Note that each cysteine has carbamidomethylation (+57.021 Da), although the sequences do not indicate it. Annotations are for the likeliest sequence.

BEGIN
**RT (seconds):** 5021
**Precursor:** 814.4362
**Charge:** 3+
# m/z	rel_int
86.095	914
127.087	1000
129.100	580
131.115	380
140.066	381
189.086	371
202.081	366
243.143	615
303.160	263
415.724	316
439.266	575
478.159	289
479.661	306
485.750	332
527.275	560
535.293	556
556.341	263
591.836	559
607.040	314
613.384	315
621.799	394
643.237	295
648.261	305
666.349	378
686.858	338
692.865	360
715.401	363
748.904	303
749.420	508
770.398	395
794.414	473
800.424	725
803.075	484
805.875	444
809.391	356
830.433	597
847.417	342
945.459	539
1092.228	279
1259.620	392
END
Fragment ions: y6 = 715.401 | y7 = 830.433 | y7++ = 415.724 | y8 = 945.459 | y11 = 1259.620 | y12++ = 686.858 | b2 = 243.143 | b4 = 439.266 | b10++ = 535.293 | b11++ = 591.836 | b14++ = 748.904 | y11-NH3++ = 621.799 | imm L/I = 86.095
Sequence: KNPVGTGPFK(+43.01)LSNLDDANEIIR [30%]; another sequence or form [70%]
Measured neutral mass: 2440.287 Da

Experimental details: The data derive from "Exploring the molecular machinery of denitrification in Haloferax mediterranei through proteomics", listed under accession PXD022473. The sample under study is from Haloferax mediterranei ATCC 33500. Conditions of this sample: strain: R-4 (ATCC 33500); material: membrane fraction (detergent micelles); genotype: wild type; treatment: anaerobic with 50 mM nitrate (denitrifying); time: 6 days anaerobic incubation; medium: 20% salt water with 0.5% yeast extract; extract: Triton X-100 solubilised membrane proteins; method: reversed-phase peptide LC, positive ESI QTOF, Auto MS/MS. Digestion was done with trypsin. Peptides were fragmented with CID.